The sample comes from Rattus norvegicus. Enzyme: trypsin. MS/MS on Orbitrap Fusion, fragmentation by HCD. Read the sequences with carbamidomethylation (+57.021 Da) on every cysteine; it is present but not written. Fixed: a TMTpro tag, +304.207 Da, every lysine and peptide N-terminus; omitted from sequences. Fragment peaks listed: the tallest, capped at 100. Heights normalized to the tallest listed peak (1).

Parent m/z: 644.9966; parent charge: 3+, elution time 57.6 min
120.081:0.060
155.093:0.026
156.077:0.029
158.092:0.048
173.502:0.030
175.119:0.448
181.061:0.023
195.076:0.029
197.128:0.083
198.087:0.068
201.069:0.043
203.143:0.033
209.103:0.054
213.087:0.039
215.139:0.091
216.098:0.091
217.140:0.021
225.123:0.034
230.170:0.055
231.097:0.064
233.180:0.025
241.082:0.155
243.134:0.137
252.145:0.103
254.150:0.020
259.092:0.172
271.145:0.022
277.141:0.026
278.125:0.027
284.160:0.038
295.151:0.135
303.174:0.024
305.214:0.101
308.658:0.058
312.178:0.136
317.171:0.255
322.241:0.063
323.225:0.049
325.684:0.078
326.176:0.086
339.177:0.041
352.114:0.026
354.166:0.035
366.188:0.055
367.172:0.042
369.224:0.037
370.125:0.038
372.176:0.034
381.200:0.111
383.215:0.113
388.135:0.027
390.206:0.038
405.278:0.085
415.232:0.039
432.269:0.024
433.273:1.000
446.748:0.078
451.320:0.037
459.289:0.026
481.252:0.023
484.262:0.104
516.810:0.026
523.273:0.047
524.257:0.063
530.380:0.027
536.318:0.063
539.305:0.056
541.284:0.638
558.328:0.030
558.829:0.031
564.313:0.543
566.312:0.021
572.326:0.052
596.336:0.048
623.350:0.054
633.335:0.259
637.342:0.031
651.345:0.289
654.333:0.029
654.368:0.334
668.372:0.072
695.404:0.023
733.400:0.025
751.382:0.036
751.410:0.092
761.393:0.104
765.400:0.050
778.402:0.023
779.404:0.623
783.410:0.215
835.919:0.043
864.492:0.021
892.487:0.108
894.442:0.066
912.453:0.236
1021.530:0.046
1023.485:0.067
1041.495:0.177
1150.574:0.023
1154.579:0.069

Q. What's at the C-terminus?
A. That is arginine (R).

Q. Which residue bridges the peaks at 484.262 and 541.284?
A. The gap equals 57.022 and corresponds to glycine (G), which has a residue mass of 57.021.

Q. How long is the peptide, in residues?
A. It contains 14 residues.

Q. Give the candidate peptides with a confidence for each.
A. QMSQLEEELGTAHR
Estimated probability: 0.99

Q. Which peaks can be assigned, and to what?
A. y1-NH3 (158.092) | y1 (175.119) | int(SQ-H2O) (198.087) | int(AH) (209.103) | int(LE-CO) (215.139) | int(SQ) (216.098) | int(LE-H2O) (225.123) | int(EE-CO) (231.097) | int(EE-H2O) (241.082) | int(LE) (243.134) | int(EE) (259.092) | y5²⁺ (271.145) | y2-NH3 (295.151) | tag ion (305.214) | y2 (312.178) | int(LEE-H2O) (354.166) | y3-NH3 (366.188) | int(GTAH) (367.172) | int(EEE-H2O) (370.125) | int(LEE) (372.176) | y3 (383.215) | int(EEE) (388.135) | a1 (405.278) | b1 (433.273) | y4 (484.262) | y5-H2O (523.273) | y5-NH3 (524.257) | a2 (536.318) | y5 (541.284) | b2 (564.313) | a3 (623.350) | b3-H2O (633.335) | y6-NH3 (637.342) | b3 (651.345) | y6 (654.368) | a4 (751.410) | b4-H2O (761.393) | y7-H2O (765.400) | b4 (779.404) | y7 (783.410) | a5 (864.492) | b5 (892.487) | y8-H2O (894.442) | y8 (912.453) | b6 (1021.530) | y9-H2O (1023.485) | y9 (1041.495) | b7 (1150.574) | y10 (1154.579)

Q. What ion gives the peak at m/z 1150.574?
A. m/z 1150.574 = b7; the first 7 residues (QMSQLEE), charge 1+.

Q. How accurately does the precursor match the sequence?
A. From the calculated m/z, 644.9971, an error of -0.8 ppm follows.

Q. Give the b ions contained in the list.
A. b1, b2, b3, b4, b5, b6 and b7.